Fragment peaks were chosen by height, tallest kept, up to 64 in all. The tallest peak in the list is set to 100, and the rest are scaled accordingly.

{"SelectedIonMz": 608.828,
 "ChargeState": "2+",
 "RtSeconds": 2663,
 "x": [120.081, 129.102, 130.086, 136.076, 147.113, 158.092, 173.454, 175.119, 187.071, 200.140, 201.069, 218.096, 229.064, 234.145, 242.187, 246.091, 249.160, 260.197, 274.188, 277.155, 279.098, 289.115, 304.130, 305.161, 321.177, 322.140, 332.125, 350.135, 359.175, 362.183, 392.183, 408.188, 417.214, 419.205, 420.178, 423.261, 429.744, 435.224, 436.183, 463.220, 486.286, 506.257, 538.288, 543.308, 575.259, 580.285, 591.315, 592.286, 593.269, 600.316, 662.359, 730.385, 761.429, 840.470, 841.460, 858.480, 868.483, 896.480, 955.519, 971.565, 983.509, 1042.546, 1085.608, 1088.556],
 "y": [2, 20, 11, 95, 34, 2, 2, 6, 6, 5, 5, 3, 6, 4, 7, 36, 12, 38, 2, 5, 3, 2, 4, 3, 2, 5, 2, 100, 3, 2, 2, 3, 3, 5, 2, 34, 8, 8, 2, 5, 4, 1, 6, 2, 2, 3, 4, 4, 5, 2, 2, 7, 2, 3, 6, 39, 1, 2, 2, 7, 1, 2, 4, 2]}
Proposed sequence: MNLPVRGQSSK
Confidence: confident
PTMs: none
Chemical formula: C50H89N17O16S
Calculated mass: 1215.6394 Da
Protein match: Small ribosomal subunit protein uS13 (rpsM, Q8RE41)
Location: 93-103
Order not shown by the fragments: G7-Q8
Peak annotations:
| m/z | ion |
|---|---|
| 147.113 | y1 |
| 234.145 | y2 |
| 321.177 | y3 |
| 506.257 | y5 |
| 662.359 | y6 |
| 761.429 | y7 |
| 858.480 | y8 |
| 429.744 | y8++ |
| 971.565 | y9 |
| 486.286 | y9++ |
| 1085.608 | y10 |
| 543.308 | y10++ |
| 246.091 | b2 |
| 359.175 | b3 |
| 896.480 | b8 |
| 983.509 | b9 |
| 129.102 | y1-H2O |
| 130.086 | y1-NH3 |
| 840.470 | y8-H2O |
| 841.460 | y8-NH3 |
| 229.064 | b2-NH3 |
| 218.096 | a2 |
| 868.483 | a8 |
| 955.519 | a9 |
| 600.316 | parent-NH3++ |

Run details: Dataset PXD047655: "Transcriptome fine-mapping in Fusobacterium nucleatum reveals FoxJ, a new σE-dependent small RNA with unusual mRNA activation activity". Material from Fusobacterium nucleatum subsp. nucleatum ATCC 23726 was analysed. Experimental condition: strain: ATCC 23726; material: cells; genome: NZ_CP028109.1. Digestion was done with trypsin. Spectra from Orbitrap Fusion, fragmentation method HCD.